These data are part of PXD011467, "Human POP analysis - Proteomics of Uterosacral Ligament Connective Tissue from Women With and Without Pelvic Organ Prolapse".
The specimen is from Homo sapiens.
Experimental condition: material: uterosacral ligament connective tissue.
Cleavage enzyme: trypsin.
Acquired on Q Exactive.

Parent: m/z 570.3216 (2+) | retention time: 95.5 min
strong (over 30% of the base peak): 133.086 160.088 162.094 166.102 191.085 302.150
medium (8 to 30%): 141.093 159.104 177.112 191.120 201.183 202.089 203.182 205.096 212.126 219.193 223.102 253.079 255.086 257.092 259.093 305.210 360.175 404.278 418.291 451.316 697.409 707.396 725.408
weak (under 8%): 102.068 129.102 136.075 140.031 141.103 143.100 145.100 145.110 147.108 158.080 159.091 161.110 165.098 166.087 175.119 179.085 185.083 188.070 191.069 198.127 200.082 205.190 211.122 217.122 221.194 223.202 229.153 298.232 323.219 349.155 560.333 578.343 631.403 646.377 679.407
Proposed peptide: [iTRAQ8plex]-VSSFLPW
P(correct): 65%
Ion assignments: imm. W 159.091 | y1 205.096 | y2 302.150 | cleaved tag 305.210 | b1 404.278 | b3-H2O 560.333 | b3 578.343 | b4-H2O 707.396 | b4 725.408